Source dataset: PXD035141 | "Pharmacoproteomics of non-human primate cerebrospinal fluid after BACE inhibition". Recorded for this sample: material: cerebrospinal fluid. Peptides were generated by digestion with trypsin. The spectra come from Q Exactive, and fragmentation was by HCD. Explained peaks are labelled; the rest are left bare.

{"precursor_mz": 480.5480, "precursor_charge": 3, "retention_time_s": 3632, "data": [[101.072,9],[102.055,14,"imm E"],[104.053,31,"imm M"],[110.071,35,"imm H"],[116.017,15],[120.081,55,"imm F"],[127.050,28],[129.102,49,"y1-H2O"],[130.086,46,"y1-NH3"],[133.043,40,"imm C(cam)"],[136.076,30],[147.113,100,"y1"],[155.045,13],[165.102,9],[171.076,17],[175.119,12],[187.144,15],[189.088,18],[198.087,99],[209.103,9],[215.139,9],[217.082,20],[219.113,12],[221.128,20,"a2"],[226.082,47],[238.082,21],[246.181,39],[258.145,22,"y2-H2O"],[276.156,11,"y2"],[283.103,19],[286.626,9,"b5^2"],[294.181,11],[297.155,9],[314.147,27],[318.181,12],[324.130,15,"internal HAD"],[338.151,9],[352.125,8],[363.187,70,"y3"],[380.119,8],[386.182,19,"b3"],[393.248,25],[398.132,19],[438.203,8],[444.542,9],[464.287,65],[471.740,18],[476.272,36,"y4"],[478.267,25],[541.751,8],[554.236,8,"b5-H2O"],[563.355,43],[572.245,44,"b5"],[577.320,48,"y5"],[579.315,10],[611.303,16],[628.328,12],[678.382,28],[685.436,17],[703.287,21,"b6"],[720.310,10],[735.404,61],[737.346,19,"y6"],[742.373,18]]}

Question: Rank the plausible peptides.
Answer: TFHADMC[+57.0215]TLSEK (secure, 99%)

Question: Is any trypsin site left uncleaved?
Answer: It has none.